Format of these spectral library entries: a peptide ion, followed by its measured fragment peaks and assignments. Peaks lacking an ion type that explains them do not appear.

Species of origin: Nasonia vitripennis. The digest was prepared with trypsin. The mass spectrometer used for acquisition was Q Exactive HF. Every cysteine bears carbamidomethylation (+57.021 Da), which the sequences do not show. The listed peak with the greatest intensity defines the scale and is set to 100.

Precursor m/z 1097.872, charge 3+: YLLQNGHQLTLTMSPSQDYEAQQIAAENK
* 249.159(31%) a2
* 261.155(42%) y2
* 277.153(26%) b2
* 295.137(7%) int(PSQ-18)
* 313.148(8%) int(PSQ)
* 372.185(26%) y3-18
* 390.195(28%) y3
* 400.179(8%) int(SPSQ)
* 428.175(32%) int(PSQD)
* 461.234(60%) y4
* 532.269(100%) y5
* 584.809(9%) b10(2+)
* 627.329(7%) y6-18
* 645.353(48%) y6
* 682.861(38%) b12-18(2+)
* 691.865(23%) b12(2+)
* 720.276(20%) int(PSQDYE)
* 756.388(7%) y7-17
* 757.376(7%) b13(2+)
* 773.407(30%) y7
* 837.885(11%) y15-17(2+)
* 838.382(19%) y15-17(2+) isotope
* 846.393(49%) y15(2+)
* 889.911(24%) y16(2+)
* 901.463(25%) y8
* 954.471(33%) b8
* 972.513(57%) y9
* 1067.555(42%) b9
* 1101.552(44%) y10
* 1150.581(27%) b10-18
* 1168.592(33%) b10
* 1263.671(20%) b11-18
* 1264.621(57%) y11
* 1281.696(42%) b11
* 1364.711(22%) b12-18
* 1365.708(32%) b12-17
* 1379.622(32%) y12
* 1380.621(36%) y12 isotope
* 1382.725(38%) b12
* 1490.697(9%) y13-17
* 1495.774(11%) b13-18
* 1496.757(22%) b13-17
* 1513.770(30%) b13
* 1582.797(44%) b14-18
* 1594.705(23%) y14
* 1600.818(51%) b14
* 1674.750(12%) y15-17
* 1691.776(92%) y15
* 1778.806(31%) y16
Estimated confidence: 99%

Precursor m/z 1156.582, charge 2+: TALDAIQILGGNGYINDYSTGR
* 173.091(5%) b2
* 175.118(8%) y1
* 185.128(2%) int(AL)
* 201.122(2%) int(LD-28)
* 214.154(2%) int(IQ-28)
* 229.118(2%) int(LD)
* 232.139(6%) y2
* 242.149(6%) int(IQ)
* 268.163(2%) b3-18
* 286.174(2%) b3
* 300.155(11%) int(ALD)
* 313.185(7%) int(AIQ)
* 333.185(5%) y3
* 355.233(4%) int(IQI)
* 371.191(6%) int(ALDA)
* 383.190(6%) b4-18
* 401.202(10%) b4
* 420.220(13%) y4
* 428.214(5%) int(DAIQ)
* 444.243(5%) a5
* 454.229(20%) b5-18
* 472.239(29%) b5
* 567.313(11%) b6-18
* 583.282(27%) y5
* 585.324(20%) b6
* 695.373(13%) b7-18
* 696.364(6%) b7-17
* 698.303(6%) y6
* 713.383(24%) b7
* 808.458(9%) b8-18
* 809.446(5%) b8-17
* 812.350(18%) y7
* 826.467(20%) b8
* 921.526(1%) b9-18
* 922.509(2%) b9-17
* 925.436(15%) y8
* 939.544(4%) b9
* 1088.497(5%) y9
* 1145.519(17%) y10
* 1259.571(12%) y11
* 1316.580(27%) y12
* 1355.582(5%) y13-18
* 1356.583(10%) y13-17
* 1373.606(100%) y13
* 1468.694(2%) y14-18
* 1469.679(9%) y14-17
* 1486.691(75%) y14
* 1599.777(31%) y15
* 1709.801(2%) y16-18
* 1710.818(13%) y16-17
* 1727.836(27%) y16
* 1840.906(8%) y17
Estimated confidence: 99%

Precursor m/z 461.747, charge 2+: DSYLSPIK
* 70.066(16%) Imm-P
* 84.081(17%) Imm-K-17
* 86.097(93%) Imm-L/I
* 88.040(10%) a1
* 129.102(32%) y1-18
* 130.086(13%) y1-17
* 136.075(100%) Imm-Y
* 147.112(32%) y1
* 157.097(3%) int(SP-28)
* 173.129(3%) int(LS-28)
* 175.071(42%) a2
* 183.112(2%) int(LS-18)
* 183.149(8%) int(PI-28)
* 185.056(3%) b2-18
* 185.092(4%) int(SP)
* 201.123(10%) int(LS)
* 203.066(17%) b2
* 211.143(7%) int(PI)
* 223.107(10%) int(SY-28)
* 242.184(1%) y2-18
* 249.158(9%) int(YL-28)
* 251.102(1%) int(SY)
* 260.196(9%) y2
* 277.154(2%) int(YL)
* 280.165(4%) int(LSP-18)
* 298.175(5%) int(LSP)
* 348.118(14%) b3-18
* 357.249(35%) y3
* 360.715(1%) y6(2+)
* 366.127(4%) b3
* 426.270(4%) y4-18
* 444.280(41%) y4
* 539.351(4%) y5-18
* 557.364(37%) y5
* 720.425(19%) y6
Estimated confidence: 99%

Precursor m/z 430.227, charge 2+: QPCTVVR
* 70.066(14%) Imm-P
* 72.081(8%) Imm-V
* 84.045(3%) Imm-Q-17
* 101.071(3%) a1
* 133.043(12%) Imm-C(cam)
* 158.092(4%) y1-17
* 175.119(27%) y1
* 208.108(18%) b2-18
* 209.091(17%) b2-17
* 257.161(3%) y2-17
* 274.186(19%) y2
* 308.666(3%) y5-18(2+)
* 317.667(5%) y5(2+)
* 366.197(4%) y6(2+)
* 369.122(11%) b3-17
* 373.255(14%) y3
* 421.220(100%) p-18(2+)
* 456.289(1%) y4-18
* 470.173(1%) b4-17
* 474.302(23%) y4
* 568.253(1%) b5-18
* 617.313(2%) y5-17
* 634.333(15%) y5
* 667.318(1%) b6-18
Estimated confidence: 99%

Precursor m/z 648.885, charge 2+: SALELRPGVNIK
* 102.055(14%) Imm-E
* 129.102(100%) y1-18
* 130.086(32%) y1-17
* 131.081(20%) a2
* 147.112(76%) y1
* 159.076(27%) b2
* 260.196(29%) y2
* 272.159(18%) b3
* 374.240(12%) y3
* 401.202(12%) b4
* 448.786(14%) y8(2+)
* 513.308(6%) y9(2+)
* 519.292(12%) b10(2+)
* 569.849(24%) y10(2+)
* 605.367(9%) y11(2+)
* 627.383(25%) y6
* 640.369(8%) p-17(2+)
* 670.390(27%) b6
* 783.491(11%) y7
* 895.534(7%) a9
* 896.565(20%) y8
* 923.533(18%) b9
* 1009.581(7%) a10
* 1025.612(19%) y9
* 1037.574(48%) b10
* 1122.663(21%) a11
* 1138.703(9%) y10
* 1150.662(17%) b11
Estimated confidence: 99%